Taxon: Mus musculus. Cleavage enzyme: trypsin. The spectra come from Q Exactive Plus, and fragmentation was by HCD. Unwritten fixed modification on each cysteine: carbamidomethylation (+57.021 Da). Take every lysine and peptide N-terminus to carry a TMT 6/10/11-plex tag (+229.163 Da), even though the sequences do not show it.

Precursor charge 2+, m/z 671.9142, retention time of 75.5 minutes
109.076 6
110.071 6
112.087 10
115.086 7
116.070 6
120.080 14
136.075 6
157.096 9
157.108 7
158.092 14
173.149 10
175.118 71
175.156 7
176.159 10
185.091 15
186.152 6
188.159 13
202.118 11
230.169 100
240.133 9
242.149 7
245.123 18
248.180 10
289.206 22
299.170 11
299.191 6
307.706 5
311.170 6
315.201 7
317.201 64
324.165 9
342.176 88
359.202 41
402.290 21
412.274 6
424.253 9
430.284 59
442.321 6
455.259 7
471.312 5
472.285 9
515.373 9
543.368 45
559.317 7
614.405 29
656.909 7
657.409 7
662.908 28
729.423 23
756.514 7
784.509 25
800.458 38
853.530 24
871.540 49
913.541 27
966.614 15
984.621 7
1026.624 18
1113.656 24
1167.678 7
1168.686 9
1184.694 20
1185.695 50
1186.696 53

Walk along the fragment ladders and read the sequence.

A neutral mass of 1341.814 Da follows from the precursor at m/z 671.9142 with charge 2+.

y ladder from the C-terminus, baseline water + proton = 19.018:
y1 175.118: +156.100 = R
y3 359.202: +184.084 = tentatively P + S, order unknown
y4 472.285: +113.083 = L/I
y5 559.317: +87.032 = S
y7 729.423: +170.106 = tentatively A + V, or G + L/I, order unknown
y8 800.458: +71.035 = A
y9 913.541: +113.083 = L/I
y10 1026.624: +113.083 = L/I
Delta mass, final y ion to intact peptide (MH+): 316.20 = S with the terminal +229.16

b series | from N-terminus | start H+ (1.007):
b1 317.201: +316.194 = S with the terminal +229.16
b2 430.284: +113.083 = L/I
b3 543.368: +113.084 = L/I
b4 614.405: +71.037 = A
b6 784.509: +170.104 = tentatively A + V, or G + L/I, order unknown
b7 871.540: +87.031 = S
b8 984.621: +113.081 = L/I
Step from the final b ion to the whole peptide (MH+ - H2O): 340.19 = unidentified residues

So far the sequence reads SLLA[gap 170.104]SL[gap 184.084]R, with masses in place of the unread parts. Each L may be isoleucine.

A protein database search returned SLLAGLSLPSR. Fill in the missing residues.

170.104 = GL (calculated 170.106)
184.084 = PS (calculated 184.085)
Peptide mass: 1341.818 Da (calculated).

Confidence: 0.99
Fragment annotation:
| m/z | ion |
|---|---|
| 112.09 | Imm-R-17 |
| 157.10 | int. PS-28 |
| 157.11 | y1-18 |
| 158.09 | y1-17 |
| 175.12 | y1 |
| 185.09 | int. PS |
| 230.17 | whole tag |
| 242.15 | int. LAG |
| 245.12 | y2-17 |
| 289.21 | a1 |
| 317.20 | b1 |
| 342.18 | y3-17 |
| 359.20 | y3 |
| 402.29 | a2 |
| 412.27 | b2-18 |
| 430.28 | b2 |
| 455.26 | y4-17 |
| 472.29 | y4 |
| 515.37 | a3 |
| 543.37 | b3 |
| 559.32 | y5 |
| 614.41 | b4 |
| 662.91 | precursor-18(2+) |
| 729.42 | y7 |
| 756.51 | a6 |
| 784.51 | b6 |
| 800.46 | y8 |
| 853.53 | b7-18 |
| 871.54 | b7 |
| 913.54 | y9 |
| 966.61 | b8-18 |
| 984.62 | b8 |
| 1026.62 | y10 |